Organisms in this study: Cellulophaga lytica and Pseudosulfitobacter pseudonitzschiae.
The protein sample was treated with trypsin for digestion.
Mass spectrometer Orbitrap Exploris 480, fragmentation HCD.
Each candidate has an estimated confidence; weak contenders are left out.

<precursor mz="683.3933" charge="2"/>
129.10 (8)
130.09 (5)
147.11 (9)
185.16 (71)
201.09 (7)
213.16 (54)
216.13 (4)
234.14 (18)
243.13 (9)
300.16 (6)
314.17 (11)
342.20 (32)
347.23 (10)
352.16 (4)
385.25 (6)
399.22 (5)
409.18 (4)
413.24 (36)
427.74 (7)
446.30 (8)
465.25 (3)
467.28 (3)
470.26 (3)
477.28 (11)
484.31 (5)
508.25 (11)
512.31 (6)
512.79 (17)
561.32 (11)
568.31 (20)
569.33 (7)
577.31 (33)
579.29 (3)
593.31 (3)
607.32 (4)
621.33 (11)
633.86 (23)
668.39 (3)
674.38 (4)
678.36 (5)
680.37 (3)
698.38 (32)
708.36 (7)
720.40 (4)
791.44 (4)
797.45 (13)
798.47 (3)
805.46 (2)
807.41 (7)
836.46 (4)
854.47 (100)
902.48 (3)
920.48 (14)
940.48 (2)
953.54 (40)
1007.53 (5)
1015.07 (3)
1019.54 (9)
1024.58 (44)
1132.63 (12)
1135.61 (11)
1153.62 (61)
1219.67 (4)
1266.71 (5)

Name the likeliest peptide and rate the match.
{"VLEAVGVHDVLSK": 0.99}

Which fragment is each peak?
854.47 y8
185.16 a2
1153.62 y11
213.16 b2
1024.58 y10
953.54 y9
413.24 b4
577.31 y11 2+
698.38 y6
342.20 b3
633.86 y12 2+
568.31 y11-H2O 2+
234.14 y2
512.79 y10 2+
920.48 b9
797.45 y7
1132.63 b11
477.28 y9 2+
561.32 y5
1135.61 y11-H2O
314.17 int(LEA)
347.23 y3
1019.54 b10
243.13 int(LE)
147.11 y1
129.10 y1-H2O
446.30 y4
569.33 b6
201.09 int(EA)
427.74 y8 2+
300.16 int(EAV)
385.25 a4
512.31 b5
484.31 a5
130.09 y1-NH3
1266.71 y12
674.38 precursor-H2O 2+
352.16 int(VHD)
409.18 int(GVHD)
1219.67 b12
836.46 y8-H2O
216.13 y2-H2O
465.25 int(HDVL)
680.37 y6-H2O
668.39 b7
805.46 b8

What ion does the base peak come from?
You are looking at y8 at m/z 854.47, which corresponds to the last 8 residues (GVHDVLSK), charge 1+.

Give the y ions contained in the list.
y1, y2, y3, y4, y5, y6, y7, y8, y9, y10, y11 and y12.

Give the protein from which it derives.
Small ribosomal subunit protein uS5 (rpsE, F0RF09, Cellulophaga lytica), residues 121 to 133.